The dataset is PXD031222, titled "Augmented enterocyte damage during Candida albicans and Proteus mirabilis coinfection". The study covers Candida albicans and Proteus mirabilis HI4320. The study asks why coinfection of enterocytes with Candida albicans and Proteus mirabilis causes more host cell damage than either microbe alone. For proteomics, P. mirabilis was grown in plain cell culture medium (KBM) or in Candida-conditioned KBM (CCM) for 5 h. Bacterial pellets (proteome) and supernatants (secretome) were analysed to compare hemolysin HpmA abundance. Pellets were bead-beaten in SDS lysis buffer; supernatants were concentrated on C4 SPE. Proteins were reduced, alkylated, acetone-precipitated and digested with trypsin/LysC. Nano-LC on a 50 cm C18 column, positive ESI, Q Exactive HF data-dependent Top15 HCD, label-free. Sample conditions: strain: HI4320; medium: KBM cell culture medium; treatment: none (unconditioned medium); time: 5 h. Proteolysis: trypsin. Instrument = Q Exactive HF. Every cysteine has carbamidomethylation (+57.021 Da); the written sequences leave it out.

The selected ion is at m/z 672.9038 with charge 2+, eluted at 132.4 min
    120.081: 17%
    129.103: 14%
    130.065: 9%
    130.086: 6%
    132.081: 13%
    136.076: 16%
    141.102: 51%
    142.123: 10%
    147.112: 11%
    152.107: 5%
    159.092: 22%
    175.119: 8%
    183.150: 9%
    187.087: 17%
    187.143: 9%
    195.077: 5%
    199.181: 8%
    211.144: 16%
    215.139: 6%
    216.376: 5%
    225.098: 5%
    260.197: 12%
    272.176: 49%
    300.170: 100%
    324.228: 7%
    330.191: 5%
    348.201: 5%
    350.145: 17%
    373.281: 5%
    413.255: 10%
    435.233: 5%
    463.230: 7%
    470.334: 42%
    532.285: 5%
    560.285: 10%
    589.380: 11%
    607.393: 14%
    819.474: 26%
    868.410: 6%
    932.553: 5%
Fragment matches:
147.112 y1+
260.197 y2+
373.281 y3+
470.334 y4+
607.393 y5+
819.474 y7+
932.553 y8+
300.170 b2+
413.255 b3+
129.103 y1-H2O+
130.086 y1-NH3+
272.176 a2+
183.150 internal IP-CO
211.144 internal IP
324.228 internal IIP
348.201 internal HPL
350.145 internal PDH
463.230 internal IPDH
560.285 internal PDHPL
159.092 immonium W
Assignment: LWIIPDHPLLK
Probability correct: 99%
Competing matches: none
Mods: none | Elemental formula: C67H105N15O14 | Monoisotopic mass: 1343.7965 Da | Precursor mass error: -2.6 ppm | Backbone bonds with an ion: 8 of 10 | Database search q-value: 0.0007 | Protein match: Exoribonuclease 2 (rnb, B4EW02) | Location: 99-109 | Residues whose order the peaks leave open: L1-W2, P5-D6